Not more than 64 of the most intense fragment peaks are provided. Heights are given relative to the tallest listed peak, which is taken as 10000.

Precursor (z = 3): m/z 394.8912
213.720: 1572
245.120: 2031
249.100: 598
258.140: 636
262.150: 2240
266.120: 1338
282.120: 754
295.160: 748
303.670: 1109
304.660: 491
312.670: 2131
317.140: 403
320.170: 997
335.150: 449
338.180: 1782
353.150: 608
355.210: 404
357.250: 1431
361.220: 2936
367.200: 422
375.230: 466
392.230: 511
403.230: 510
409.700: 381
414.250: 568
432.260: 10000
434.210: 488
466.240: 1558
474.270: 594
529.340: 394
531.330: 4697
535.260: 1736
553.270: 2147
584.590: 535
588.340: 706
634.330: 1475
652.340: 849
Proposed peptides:
1. SIHQSVVAVSR [99%]
Formula: C50H87N17O16
Monoisotopic mass: 1181.6517 Da
Bonds covered: 7 of 10
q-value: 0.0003
Specificity: one end was not made by the enzyme
Order taken from the database: S1-H3, S10-R11
Assignments: 245.120 = y2-17 | 262.150 = y2 | 320.170 = b3-18 | 338.180 = b3 | 361.220 = y3 | 367.200 = b7-18(2+) | 414.250 = y4-18 | 432.260 = y4 | 466.240 = b4 | 531.330 = y5 | 535.260 = b5-18 | 553.270 = b5 | 634.330 = b6-18 | 652.340 = b6

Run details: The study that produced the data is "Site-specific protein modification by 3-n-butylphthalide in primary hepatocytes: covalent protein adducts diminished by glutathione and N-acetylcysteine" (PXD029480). The biological material was derived from Rattus norvegicus. Primary rat hepatocyte proteins digested and analysed by LC-MS/MS on a Q Exactive HF-X to identify 3-OH-NBP-modified Cys, Lys and Ser sites. Protease for the digest: trypsin. Spectra were acquired on Q Exactive HF-X.